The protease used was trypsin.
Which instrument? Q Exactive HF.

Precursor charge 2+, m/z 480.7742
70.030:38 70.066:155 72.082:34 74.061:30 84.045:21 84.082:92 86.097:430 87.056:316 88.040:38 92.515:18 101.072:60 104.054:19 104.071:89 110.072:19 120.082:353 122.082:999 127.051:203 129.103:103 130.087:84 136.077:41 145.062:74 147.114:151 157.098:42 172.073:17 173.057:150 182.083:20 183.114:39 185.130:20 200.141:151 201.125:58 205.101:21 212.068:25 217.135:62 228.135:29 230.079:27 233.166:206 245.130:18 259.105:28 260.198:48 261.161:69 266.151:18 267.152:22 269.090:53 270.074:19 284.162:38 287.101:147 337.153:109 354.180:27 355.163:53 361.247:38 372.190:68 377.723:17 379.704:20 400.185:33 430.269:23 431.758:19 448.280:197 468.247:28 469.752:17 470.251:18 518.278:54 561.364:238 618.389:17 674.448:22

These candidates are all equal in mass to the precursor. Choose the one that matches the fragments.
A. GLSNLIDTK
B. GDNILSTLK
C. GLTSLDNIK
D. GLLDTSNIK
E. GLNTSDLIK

Answer: B
Matched ions (b and y): 2 for A, 9 for B, 2 for C, 2 for D and 2 for E.

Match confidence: 99%
Peak labels: T immonium 74.061, K-NH3 immonium 84.082, L/I immonium 86.097, N immonium 87.056, D immonium 88.040, y1-H2O 129.103, y1-NH3 130.087, a2 145.062, y1 147.114, b2 173.057, a3 259.105, y2 260.198, b3-H2O 269.090, b3-NH3 270.074, b3 287.101, y3 361.247, a4 372.190, b4 400.185, y4-H2O 430.269, y4 448.280, y5 561.364, y6 674.448